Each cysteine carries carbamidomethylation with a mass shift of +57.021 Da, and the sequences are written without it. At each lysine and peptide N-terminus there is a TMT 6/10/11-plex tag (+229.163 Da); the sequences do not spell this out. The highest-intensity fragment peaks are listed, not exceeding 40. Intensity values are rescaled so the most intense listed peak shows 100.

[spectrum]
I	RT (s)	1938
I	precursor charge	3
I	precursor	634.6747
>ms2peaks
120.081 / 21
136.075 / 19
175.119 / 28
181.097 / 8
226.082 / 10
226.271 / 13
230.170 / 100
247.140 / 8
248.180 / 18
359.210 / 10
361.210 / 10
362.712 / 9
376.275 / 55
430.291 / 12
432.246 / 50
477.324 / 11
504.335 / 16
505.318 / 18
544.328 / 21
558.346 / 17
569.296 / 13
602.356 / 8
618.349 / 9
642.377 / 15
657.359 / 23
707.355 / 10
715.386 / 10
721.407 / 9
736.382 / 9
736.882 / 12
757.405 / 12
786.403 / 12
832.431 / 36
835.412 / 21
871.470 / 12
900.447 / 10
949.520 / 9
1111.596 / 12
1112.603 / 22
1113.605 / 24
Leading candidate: ISNPTEFQNHEK, 99%
Elemental formula: C78[13C]8H134N20[15N]2O26
Error: -1.4 ppm
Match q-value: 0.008
Fragment ions: 230.170 = intact tag; 376.275 = y(1); 544.328 = b(3); 120.081 = immonium F; 505.318 = y(2); 642.377 = y(3); 871.470 = b(6); 430.291 = b(2)

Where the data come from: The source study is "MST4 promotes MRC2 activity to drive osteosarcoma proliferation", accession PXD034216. Sample from Homo sapiens. Sample details: strain: SaOS-2; material: osteosarcoma cells; tmt mix: MST4 overexpression and empty vector control, three replicates each. Proteolytic enzyme: trypsin. The instrument was Orbitrap Fusion, and the fragmentation method was HCD.